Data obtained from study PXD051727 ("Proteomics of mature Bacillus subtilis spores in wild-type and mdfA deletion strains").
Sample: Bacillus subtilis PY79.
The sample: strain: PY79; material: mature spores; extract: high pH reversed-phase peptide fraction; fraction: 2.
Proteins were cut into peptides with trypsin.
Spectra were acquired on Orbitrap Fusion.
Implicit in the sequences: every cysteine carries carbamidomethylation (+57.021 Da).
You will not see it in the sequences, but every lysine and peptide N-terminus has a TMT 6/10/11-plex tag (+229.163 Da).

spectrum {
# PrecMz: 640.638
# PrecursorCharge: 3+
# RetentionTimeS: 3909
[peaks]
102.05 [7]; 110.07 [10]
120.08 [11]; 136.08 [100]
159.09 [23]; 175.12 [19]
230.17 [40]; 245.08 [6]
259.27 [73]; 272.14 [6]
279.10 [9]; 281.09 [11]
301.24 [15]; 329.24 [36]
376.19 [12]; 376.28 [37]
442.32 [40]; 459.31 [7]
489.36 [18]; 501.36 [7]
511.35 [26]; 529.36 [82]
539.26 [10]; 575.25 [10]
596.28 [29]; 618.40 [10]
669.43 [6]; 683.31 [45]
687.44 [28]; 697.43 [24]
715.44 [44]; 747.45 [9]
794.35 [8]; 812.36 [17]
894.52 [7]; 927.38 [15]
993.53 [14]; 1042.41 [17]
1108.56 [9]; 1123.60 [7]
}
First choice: VISWYDN(deam)ESGYSNR (confidence 0.99)
Modified residues: deamidation on N7
Chemical formula: C82[13C]4H123N20[15N]O29
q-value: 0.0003
Protein match: Glyceraldehyde-3-phosphate dehydrogenase 1 (gapA, P09124)
Position in protein: 309-322
Interpreted peaks: {"136.08": "imm(Y)", "529.36": "b3", "683.31": "y6", "715.44": "b4", "230.17": "whole tag", "442.32": "b2", "329.24": "b1", "596.28": "y5", "687.44": "a4", "511.35": "b3-H2O", "697.43": "b4-H2O", "159.09": "imm(W)", "175.12": "y1", "812.36": "y7", "1042.41": "y9", "927.38": "y8", "301.24": "a1", "993.53": "b6", "376.19": "y3", "539.26": "y4", "1108.56": "b7", "279.10": "YD internal", "794.35": "y7-H2O", "102.05": "imm(E)", "501.36": "a3", "272.14": "y2-NH3", "245.08": "N(deam)E internal"}